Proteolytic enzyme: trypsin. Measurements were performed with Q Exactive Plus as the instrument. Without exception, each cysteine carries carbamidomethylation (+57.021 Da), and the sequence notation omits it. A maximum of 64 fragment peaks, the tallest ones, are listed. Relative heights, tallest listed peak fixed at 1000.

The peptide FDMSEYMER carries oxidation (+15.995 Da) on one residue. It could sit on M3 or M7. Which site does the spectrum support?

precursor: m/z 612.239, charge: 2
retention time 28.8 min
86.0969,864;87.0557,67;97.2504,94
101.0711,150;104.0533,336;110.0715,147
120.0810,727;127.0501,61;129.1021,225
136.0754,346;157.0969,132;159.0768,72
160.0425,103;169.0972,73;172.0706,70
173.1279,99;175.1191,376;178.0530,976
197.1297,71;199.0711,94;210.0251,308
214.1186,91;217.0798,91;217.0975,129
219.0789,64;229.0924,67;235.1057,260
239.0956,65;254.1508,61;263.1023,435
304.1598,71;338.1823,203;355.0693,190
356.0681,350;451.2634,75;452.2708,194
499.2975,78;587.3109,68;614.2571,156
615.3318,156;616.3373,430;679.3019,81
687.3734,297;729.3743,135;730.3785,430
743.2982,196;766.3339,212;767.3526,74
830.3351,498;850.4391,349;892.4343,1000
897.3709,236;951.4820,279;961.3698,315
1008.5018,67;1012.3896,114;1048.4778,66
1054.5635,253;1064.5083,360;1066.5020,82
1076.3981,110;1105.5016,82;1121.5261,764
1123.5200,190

The evidence from y4 at 614.2571, y5 at 743.2982 and y6 at 830.3351 fits M7 and not M3. M7 is the modified position, so the peptide reads FDMSEYM[Oxidation]ER.

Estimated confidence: 0.99
Ion assignments:
mz,ion
120.0810,imm(F)
830.3351,y6
263.1023,b2
175.1191,y1
136.0754,imm(Y)
104.0533,imm(M)
961.3698,y7
235.1057,a2
897.3709,y7-CH4SO
766.3339,y6-CH4SO
743.2982,y5
614.2571,y4
1076.3981,y8
679.3019,y5-CH4SO
304.1598,y2